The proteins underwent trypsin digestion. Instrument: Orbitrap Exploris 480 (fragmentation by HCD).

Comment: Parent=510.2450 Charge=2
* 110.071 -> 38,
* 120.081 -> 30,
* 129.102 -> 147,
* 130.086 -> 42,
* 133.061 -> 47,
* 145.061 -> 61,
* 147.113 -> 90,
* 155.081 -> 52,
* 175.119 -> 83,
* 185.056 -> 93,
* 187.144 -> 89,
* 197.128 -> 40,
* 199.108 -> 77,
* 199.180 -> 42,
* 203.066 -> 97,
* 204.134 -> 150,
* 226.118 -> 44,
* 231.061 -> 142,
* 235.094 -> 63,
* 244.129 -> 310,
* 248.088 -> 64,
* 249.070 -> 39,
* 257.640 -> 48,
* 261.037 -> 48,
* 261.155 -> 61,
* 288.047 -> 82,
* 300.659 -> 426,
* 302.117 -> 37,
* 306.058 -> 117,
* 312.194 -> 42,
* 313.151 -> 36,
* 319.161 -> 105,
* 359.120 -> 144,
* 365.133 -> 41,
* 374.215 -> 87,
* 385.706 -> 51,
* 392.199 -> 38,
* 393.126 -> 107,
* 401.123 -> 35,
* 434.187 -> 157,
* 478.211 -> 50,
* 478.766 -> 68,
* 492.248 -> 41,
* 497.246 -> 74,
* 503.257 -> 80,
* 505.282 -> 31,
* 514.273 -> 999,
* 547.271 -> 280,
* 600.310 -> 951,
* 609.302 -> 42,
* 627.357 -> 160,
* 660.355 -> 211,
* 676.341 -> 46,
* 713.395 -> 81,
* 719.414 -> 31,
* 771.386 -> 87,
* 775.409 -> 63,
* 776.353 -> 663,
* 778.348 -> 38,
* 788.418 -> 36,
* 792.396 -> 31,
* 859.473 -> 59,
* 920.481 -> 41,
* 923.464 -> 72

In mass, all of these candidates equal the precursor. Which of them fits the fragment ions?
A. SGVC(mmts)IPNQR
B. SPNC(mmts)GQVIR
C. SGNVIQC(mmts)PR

(A)
Count of matched b and y ions: 8 for A, 1 for B and 2 for C.

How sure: secure
Assigned peaks: 514.273: y4+, 776.353: y6+, 244.129: b3+, 627.357: y5+, 393.126: b4+, 175.119: y1+, 497.246: y4-NH3+, 145.061: b2+, 257.640: y4++, 226.118: b3-H2O+, 365.133: a4+